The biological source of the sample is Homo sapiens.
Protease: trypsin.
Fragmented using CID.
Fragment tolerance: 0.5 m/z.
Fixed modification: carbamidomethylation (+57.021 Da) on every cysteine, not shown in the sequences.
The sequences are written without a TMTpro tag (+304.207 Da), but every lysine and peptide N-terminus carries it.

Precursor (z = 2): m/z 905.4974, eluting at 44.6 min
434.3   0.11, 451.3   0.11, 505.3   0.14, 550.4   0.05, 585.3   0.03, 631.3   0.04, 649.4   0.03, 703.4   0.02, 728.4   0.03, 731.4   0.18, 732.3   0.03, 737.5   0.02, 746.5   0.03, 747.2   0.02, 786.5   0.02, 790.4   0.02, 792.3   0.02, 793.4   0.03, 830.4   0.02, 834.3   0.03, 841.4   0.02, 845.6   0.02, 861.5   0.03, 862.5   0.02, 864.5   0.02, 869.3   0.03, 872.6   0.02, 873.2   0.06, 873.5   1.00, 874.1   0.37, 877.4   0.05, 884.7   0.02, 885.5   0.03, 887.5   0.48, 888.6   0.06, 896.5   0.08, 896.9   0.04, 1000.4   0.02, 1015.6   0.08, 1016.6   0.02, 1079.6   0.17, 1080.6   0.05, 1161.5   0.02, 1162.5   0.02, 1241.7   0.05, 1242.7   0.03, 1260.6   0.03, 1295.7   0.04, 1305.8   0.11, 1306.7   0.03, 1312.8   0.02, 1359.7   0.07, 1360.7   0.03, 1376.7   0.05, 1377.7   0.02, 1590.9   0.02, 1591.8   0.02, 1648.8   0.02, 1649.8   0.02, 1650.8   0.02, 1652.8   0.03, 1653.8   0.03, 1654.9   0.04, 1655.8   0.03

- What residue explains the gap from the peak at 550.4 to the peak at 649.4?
  Peak-to-peak difference 99.0; matches valine (V), residue mass 99.1.

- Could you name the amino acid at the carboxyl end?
  Lysine, K.

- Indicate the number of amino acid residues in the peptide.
  Length: 11 residues.

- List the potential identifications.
  EAPEPGM[+15.9949]EVVK
ID confidence: confident
Not ruled out: none

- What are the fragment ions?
  434.3 b(1), 451.3 y(1), 505.3 b(2), 550.4 y(2), 585.3 b(3)-NH3, 649.4 y(3), 703.4 a(4), 731.4 b(4), 732.3 b(4) iso1, 885.5 b(6), 896.5 prec-H2O(2+), 1079.6 y(7), 1080.6 y(7) iso1, 1161.5 b(8), 1162.5 b(8) iso1, 1260.6 b(9), 1305.8 y(9), 1306.7 y(9) iso1, 1376.7 y(10), 1377.7 y(10) iso1

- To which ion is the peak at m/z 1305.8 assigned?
  Peak m/z 1305.8 -> y(9): the last 9 residues (PEPGMEVVK), charge 1+.

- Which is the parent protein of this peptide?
  Phosphoribosylformylglycinamidine synthase (PFAS, O15067), residues 441 to 451.

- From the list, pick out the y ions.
  y1, y2, y3, y7, y9 and y10.

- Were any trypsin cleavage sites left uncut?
  Count: 0.